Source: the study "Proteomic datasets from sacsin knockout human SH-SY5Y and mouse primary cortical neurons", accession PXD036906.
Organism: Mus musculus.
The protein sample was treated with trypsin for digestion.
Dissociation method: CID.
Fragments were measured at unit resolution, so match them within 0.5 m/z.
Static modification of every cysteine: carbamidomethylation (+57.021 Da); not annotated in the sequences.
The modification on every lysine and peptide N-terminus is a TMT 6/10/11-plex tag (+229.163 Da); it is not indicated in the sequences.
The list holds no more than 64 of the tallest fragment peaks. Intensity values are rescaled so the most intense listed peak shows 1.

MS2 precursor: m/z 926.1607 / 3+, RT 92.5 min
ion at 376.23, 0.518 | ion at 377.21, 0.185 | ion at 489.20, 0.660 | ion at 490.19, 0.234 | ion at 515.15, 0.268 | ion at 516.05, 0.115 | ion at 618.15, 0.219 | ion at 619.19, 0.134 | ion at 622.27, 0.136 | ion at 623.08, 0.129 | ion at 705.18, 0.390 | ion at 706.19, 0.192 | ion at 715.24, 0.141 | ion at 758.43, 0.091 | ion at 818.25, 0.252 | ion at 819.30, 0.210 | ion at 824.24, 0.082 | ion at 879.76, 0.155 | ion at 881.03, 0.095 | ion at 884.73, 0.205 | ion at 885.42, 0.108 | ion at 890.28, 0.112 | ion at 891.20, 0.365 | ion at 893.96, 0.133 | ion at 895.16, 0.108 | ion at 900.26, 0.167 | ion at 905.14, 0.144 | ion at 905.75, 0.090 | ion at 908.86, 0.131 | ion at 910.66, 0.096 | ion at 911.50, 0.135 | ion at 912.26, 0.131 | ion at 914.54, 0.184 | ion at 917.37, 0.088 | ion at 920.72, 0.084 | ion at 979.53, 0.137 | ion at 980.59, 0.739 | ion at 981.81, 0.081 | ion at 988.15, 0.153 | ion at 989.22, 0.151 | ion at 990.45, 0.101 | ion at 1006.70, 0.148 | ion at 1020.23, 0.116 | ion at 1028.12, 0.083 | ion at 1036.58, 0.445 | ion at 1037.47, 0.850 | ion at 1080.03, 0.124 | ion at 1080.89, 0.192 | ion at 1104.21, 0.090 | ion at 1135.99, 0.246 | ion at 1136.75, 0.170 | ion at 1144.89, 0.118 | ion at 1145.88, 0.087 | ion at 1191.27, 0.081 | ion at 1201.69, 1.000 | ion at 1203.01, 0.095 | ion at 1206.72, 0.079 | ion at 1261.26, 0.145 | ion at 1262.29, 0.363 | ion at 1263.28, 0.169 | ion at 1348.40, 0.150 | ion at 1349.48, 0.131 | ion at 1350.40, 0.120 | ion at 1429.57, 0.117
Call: GEVP[Oxidation]CTVTTASPLDDAVLSELK (35%)
What each peak is:
376.23  y1
377.21  y1 M+1
489.20  y2
490.19  y2 M+1
515.15  b3
516.05  b3 M+1
618.15  y3
705.18  y4
706.19  y4 M+1
758.43  y12++
818.25  y5
900.26  y6-NH3
917.37  y6
988.15  b7 or y7
1036.58  b18++
1080.03  b19++
1261.26  b10
1348.40  b11
1349.48  b11 M+1